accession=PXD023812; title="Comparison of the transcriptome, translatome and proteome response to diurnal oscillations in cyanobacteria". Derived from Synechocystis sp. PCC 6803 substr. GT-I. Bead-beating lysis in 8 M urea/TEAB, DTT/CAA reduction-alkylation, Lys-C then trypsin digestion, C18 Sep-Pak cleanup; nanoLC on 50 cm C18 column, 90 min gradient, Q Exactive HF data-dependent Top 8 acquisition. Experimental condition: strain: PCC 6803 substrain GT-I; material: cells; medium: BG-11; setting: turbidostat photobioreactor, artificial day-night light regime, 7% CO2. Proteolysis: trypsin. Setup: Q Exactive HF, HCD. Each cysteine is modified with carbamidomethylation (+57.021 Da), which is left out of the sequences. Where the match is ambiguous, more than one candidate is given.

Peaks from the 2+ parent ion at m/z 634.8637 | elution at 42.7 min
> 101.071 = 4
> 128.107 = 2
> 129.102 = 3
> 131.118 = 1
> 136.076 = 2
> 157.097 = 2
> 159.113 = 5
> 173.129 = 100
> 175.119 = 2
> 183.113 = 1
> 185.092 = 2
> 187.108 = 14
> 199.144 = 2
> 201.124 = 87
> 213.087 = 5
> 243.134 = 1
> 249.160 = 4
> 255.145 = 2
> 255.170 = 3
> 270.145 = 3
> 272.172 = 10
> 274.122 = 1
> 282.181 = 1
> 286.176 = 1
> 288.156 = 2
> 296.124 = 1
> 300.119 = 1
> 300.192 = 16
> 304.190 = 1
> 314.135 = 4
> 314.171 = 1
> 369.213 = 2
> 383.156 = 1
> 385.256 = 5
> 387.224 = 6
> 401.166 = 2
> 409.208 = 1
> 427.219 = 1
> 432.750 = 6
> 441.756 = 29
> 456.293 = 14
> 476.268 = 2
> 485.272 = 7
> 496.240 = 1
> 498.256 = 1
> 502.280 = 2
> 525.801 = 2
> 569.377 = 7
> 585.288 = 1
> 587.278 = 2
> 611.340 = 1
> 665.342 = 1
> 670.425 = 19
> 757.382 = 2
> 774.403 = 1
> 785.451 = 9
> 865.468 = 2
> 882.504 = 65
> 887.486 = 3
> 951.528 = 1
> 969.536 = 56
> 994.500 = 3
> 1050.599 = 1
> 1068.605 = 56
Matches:
* TVVSPDTIALPR	0.99
Modifications: none; Theoretical neutral mass: 1267.7136 Da; Mass error: -0.6 ppm; Bond coverage: 10 of 11; Protein match: Threonine--tRNA ligase (thrS, Q55806); Position in protein: 4-15; Order taken from the database: T1-V2
Marked peaks: y1+ (175.12); y2+ (272.17); y3+ (385.26); y4+ (456.29); y5+ (569.38); y6+ (670.43); y7+ (785.45); y8+ (882.50); y8++ (441.76); y9+ (969.54); y9++ (485.27); y10+ (1068.61); b2+ (201.12); b3+ (300.19); b4+ (387.22); y2-NH3+ (255.15); y8-H2O++ (432.75); y9-H2O+ (951.53); y9-H2O++ (476.27); y10-H2O+ (1050.60); y10-H2O++ (525.80); b2-H2O+ (183.11); b3-H2O+ (282.18); b4-H2O+ (369.21); a2+ (173.13); int SP-CO (157.10); int VS-CO (159.11); int SP (185.09); int VS (187.11); int VV (199.14); int PD (213.09); int VVS (286.18); int PDT-H2O (296.12); int SPD (300.12); int PDT (314.14); int SPDT (401.17); int PDTI (427.22); int PDTIA (498.26); int PDTIAL (611.34)